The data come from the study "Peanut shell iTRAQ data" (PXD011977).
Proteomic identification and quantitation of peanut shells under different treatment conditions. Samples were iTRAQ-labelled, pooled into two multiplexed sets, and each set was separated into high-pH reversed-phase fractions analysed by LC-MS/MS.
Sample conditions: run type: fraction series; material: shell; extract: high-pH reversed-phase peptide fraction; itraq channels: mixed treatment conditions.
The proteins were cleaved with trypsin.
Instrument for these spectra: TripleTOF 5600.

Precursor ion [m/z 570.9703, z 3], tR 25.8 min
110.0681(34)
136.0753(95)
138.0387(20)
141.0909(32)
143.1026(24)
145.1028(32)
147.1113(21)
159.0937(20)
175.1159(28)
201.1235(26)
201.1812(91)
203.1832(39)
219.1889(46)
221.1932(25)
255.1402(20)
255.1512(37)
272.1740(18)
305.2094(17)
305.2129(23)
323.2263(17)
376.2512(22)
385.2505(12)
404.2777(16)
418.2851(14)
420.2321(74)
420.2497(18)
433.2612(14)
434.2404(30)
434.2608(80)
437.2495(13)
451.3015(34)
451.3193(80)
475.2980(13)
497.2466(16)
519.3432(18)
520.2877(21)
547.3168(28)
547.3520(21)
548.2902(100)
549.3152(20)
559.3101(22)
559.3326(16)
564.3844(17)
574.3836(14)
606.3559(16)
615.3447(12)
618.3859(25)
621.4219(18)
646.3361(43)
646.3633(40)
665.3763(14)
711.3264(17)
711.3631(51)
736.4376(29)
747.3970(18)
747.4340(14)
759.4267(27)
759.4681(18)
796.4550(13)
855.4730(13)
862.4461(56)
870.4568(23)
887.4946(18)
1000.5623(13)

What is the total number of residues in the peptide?
The peptide has 12 residues.

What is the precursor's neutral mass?
1709.889 Da, from (m/z − 1.00728) × 3.

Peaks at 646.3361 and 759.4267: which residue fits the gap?
It works out to 113.0906, which fits leucine or isoleucine (L/I) (residue mass 113.0841).

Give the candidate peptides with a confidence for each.
[iTRAQ8plex]-DQYLQLSSSLPR
ID confidence: high

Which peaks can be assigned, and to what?
175.1159 y1, 272.1740 y2, 385.2505 y3, 559.3101 y5, 646.3361 y6, 759.4267 y7, 887.4946 y8, 1000.5623 y9, 420.2321 b1, 548.2902 b2, 711.3631 b3, 255.1402 y2-17, 870.4568 y8-17, 520.2877 a2, 136.0753 imm(Y), 305.2094 whole tag

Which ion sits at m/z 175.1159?
The annotation at m/z 175.1159 is y1, which stands for the last residue (R), charge 1+.

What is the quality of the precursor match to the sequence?
Error in ppm: -21.3 (calculated m/z 570.9824).